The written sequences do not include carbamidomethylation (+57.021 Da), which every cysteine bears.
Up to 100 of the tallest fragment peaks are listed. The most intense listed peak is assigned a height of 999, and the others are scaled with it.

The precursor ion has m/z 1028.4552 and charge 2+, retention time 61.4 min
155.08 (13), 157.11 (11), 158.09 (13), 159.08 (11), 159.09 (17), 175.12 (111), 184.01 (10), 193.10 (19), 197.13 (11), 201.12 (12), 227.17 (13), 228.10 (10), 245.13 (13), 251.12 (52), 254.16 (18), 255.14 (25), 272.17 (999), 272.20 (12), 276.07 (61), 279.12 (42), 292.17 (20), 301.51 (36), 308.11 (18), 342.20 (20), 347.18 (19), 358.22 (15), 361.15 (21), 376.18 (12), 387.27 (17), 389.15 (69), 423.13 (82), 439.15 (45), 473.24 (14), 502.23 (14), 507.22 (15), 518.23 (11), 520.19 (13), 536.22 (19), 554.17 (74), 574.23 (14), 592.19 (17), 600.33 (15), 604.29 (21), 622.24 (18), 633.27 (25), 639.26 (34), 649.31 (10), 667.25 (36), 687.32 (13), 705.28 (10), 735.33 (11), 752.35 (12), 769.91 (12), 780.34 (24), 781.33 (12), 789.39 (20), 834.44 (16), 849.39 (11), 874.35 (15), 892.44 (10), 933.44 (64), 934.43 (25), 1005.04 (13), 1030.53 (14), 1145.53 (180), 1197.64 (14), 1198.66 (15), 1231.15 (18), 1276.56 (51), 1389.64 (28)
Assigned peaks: 157.11 -> y1-H2O, 158.09 -> y1-NH3, 175.12 -> y1, 227.17 -> internal IL, 245.13 -> internal LM, 251.12 -> a2, 254.16 -> y2-H2O, 255.14 -> y2-NH3, 272.17 -> y2, 276.07 -> internal CD, 279.12 -> b2, 308.11 -> internal FC, 342.20 -> internal DIL, 358.22 -> internal ILM, 389.15 -> internal CDI, 423.13 -> internal FCD, 439.15 -> b3, 473.24 -> internal DILM, 502.23 -> internal CDIL, 518.23 -> internal PSFAD, 554.17 -> b4, 639.26 -> a5, 667.25 -> b5, 780.34 -> b6, 789.39 -> y7, 933.44 -> y9, 1145.53 -> y11, 1276.56 -> y12, 1389.64 -> y13
Match: MFCDILMPDGSPSFADPR
Confidence in the match: 0.99
Mods: only the fixed ones
Calculated monoisotopic mass: 2054.8900 Da
Mass error: +2.8 ppm
Bond coverage: 10 of 17
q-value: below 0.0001
Source protein: Glutamine synthetase family protein (OGH68_09860, A0ABY6I7N5)
Neutral mass: 2054.896 Da
Residues whose order the peaks leave open: M1-F2, P8-D9, G10-S11, P12-D16

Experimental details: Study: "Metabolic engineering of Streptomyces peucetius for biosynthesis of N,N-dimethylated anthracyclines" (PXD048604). The sample was taken from Streptomyces peucetius subsp. caesius. Biomass lysed in SDS buffer, chloroform-methanol precipitation, RapiGest, DTT/iodoacetamide, trypsin digestion, StageTip C18 desalting; nanoLC (HSS T3 C18) on Q Exactive HF, positive DDA, MaxQuant LFQ. The proteins had been digested by trypsin. The measurements used Q Exactive HF as the mass spectrometer and HCD for fragmentation.